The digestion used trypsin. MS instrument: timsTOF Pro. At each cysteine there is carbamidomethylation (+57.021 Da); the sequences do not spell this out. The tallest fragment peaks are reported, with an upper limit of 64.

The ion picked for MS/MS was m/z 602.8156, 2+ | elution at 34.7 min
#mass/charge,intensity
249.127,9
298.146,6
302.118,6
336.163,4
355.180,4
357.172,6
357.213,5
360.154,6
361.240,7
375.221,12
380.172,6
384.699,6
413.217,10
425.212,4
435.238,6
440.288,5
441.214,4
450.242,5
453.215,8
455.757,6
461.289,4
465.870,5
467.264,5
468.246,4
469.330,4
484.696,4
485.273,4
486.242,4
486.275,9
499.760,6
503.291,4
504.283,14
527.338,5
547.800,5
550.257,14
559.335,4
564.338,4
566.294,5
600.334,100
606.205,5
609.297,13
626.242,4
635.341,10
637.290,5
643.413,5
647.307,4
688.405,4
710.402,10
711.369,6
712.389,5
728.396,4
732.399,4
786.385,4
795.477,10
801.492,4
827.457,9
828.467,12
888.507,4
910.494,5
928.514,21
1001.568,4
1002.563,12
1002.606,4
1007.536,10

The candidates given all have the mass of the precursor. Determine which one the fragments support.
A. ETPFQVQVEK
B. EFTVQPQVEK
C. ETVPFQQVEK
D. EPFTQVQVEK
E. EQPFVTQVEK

Answer: B, EFTVQPQVEK.

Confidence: almost certain, 99%
Ion assignments:
mz,ion
249.127,a2
357.213,y3-H2O
360.154,b3-H2O
375.221,y3
455.757,y8-H2O++
485.273,y4-H2O
503.291,y4
600.334,y5
711.369,y6-NH3
728.396,y6
827.457,y7
910.494,y8-H2O
928.514,y8